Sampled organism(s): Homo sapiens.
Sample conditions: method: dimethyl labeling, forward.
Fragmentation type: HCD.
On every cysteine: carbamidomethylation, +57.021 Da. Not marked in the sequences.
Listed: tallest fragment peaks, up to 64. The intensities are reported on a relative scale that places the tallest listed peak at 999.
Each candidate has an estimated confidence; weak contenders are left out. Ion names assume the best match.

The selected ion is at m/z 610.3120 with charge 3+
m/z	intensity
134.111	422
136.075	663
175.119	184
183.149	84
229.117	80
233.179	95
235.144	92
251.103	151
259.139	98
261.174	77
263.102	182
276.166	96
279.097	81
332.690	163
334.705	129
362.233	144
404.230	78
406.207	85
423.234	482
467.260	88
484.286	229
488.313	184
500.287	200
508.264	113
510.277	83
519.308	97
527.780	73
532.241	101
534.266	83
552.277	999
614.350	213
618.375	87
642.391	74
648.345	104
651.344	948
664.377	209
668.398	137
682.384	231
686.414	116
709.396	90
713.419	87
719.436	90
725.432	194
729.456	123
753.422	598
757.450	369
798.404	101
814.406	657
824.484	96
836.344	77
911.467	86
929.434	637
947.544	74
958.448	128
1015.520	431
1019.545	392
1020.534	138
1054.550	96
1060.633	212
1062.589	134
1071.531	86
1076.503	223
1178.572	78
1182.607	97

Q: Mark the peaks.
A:
175.12: y1
276.17: y2
423.23: y3
552.28: y4
651.34: y5
814.41: y6
929.43: y7
1076.50: y8
753.42: b7
1015.52: b9
508.26: b9^2
1178.57: b10
259.14: y2-NH3
406.21: y3-NH3
534.27: y4-H2O
183.15: a2
725.43: a7
229.12: internal ID
251.10: internal N[+0.9840]Y-CO
263.10: internal FN[+0.9840]
279.10: internal N[+0.9840]Y
136.08: Y immonium

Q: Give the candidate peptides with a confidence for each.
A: PIDKKGNFN[+0.9840]YVEFTR
ID confidence: very strong

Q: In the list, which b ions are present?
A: b7, b9 and b10.

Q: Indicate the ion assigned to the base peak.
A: m/z 552.277 is labelled y4, which refers to the last 4 residues (EFTR), charge 1+.